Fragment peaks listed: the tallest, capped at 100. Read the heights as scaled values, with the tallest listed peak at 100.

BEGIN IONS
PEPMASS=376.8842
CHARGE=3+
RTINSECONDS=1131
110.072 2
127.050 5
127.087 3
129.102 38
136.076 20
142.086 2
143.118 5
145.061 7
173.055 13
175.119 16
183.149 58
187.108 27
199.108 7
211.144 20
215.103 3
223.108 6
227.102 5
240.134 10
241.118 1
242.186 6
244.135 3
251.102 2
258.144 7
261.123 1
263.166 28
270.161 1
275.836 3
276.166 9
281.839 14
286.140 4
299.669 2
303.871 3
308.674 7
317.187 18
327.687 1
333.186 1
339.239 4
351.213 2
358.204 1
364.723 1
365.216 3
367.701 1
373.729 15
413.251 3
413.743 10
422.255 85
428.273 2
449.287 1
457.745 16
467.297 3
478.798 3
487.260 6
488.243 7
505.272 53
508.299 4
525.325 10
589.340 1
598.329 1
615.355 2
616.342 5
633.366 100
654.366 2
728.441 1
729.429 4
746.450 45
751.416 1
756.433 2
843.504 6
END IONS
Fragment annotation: y_1 +R at 175.119, y_2 +T at 276.166, y_4 +QT at 505.272, y_5 +K at 633.366, y_5++ at 317.187, y_6 +L at 746.450, y_6++ at 373.729, y_7 +P at 843.504, y_7++ at 422.255, y_7+++ at 281.839, y_8++ +L at 478.798, b_2 +DG at 173.055, b_3 +L at 286.140, y_4-H2O at 487.260, y_4-NH3 at 488.243, y_4-H2O++ at 244.135, y_5-H2O at 615.355, y_5-NH3 at 616.342, y_5-NH3++ at 308.674, y_6-H2O at 728.441, y_6-NH3 at 729.429, y_6-H2O++ at 364.723, y_6-NH3++ at 365.216, y_7-H2O++ at 413.251, y_7-NH3++ at 413.743, a_2 at 145.061, a_3 at 258.144, int LP-CO at 183.149, int LP at 211.144, int LK at 242.186, int PLK at 339.239, int PLKQ at 467.297
Suggested sequence: DGLPLKQTTR
P(correct): 0.99
Modifications: none | Monoisotopic mass: 1127.6299 Da | Bonds covered: 7 of 9 | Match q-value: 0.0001 | Protein match: Titin (TTN, Q8WZ42) | Location: 24193-24202
Apparently also in the isolation window: DVYPEPPRR (3+), giving b_2 at 215.103, y_3 at 428.273, y_4 at 525.325, y_5 at 654.366, y_6 at 751.416

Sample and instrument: This one is from Homo sapiens. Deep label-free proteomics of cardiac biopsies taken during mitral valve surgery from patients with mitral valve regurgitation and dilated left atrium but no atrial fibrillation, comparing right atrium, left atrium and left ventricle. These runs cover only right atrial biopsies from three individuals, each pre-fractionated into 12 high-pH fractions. For digestion, trypsin was used. Mass spectrometer Q Exactive, fragmentation HCD.